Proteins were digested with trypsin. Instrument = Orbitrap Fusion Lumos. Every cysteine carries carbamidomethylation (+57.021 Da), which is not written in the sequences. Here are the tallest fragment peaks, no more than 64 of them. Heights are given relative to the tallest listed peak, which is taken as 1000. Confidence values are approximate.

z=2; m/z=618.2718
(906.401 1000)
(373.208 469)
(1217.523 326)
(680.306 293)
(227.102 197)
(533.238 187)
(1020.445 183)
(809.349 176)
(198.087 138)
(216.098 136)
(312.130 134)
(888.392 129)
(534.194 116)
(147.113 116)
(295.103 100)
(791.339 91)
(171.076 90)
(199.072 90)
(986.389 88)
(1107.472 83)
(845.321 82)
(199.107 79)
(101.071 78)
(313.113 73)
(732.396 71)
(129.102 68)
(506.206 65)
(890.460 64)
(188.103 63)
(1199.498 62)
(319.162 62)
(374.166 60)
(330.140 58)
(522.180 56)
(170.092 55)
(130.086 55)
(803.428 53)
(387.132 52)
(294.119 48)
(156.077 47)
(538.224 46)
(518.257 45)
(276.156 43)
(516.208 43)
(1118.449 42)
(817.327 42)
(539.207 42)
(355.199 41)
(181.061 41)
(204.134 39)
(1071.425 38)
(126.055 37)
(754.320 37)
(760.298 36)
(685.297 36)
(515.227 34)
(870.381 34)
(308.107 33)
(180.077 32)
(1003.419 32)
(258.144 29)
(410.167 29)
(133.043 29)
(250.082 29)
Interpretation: QSNPEFCPEK
Posterior probability: 99%
Close rivals: none close
Formula: C52H78N14O19S
Bonds covered: 9 of 9
Observed mass: 1234.529 Da
Fragment matches:
101.071 → a1
129.102 → y1-H2O
130.086 → y1-NH3
133.043 → Imm-C(cam)
147.113 → y1
188.103 → a2
198.087 → b2-H2O
199.072 → b2-NH3
199.107 → int(PE-CO)
216.098 → b2
227.102 → int(PE)
258.144 → y2-H2O
276.156 → y2
308.107 → int(FC)
312.130 → b3-H2O
313.113 → b3-NH3
330.140 → b3
355.199 → y3-H2O
373.208 → y3
387.132 → int(CPE)
410.167 → b4-NH3
515.227 → y4-H2O
516.208 → y4-NH3
533.238 → y4
538.224 → b5-H2O
539.207 → b5-NH3
680.306 → y5
685.297 → b6-H2O
760.298 → int(PEFCPE)
791.339 → y6-H2O
809.349 → y6
845.321 → b7-H2O
888.392 → y7-H2O
906.401 → y7
1003.419 → y8-NH3
1020.445 → y8
1071.425 → b9-H2O
1107.472 → y9